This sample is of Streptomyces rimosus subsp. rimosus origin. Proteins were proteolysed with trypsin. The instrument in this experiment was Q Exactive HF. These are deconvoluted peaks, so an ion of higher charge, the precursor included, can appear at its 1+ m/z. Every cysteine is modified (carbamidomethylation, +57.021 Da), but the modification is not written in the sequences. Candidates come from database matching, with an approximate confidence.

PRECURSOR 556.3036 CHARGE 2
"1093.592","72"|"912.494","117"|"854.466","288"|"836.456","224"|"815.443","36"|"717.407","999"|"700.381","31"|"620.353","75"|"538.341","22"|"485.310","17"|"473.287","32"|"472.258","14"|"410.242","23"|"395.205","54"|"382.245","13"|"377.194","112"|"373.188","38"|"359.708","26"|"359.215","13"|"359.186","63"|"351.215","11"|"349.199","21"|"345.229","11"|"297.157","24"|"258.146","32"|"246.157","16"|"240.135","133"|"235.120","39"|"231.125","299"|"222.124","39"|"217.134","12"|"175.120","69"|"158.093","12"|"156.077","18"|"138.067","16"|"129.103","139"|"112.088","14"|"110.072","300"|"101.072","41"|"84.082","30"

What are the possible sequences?
  EKHPFQVAR, probability 99%

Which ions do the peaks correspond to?
84.082: K-NH3 immonium
101.072: Q immonium
110.072: H immonium
112.088: R-NH3 immonium
158.093: y1-NH3+
175.120: y1+
235.120: internal HP
240.135: b2-H2O+
246.157: y2+
258.146: b2+
345.229: y3+
373.188: internal PFQ
377.194: b3-H2O+
395.205: b3+
472.258: internal PFQV
473.287: y4+
620.353: y5+
700.381: y6-NH3+
717.407: y6+
854.466: y7+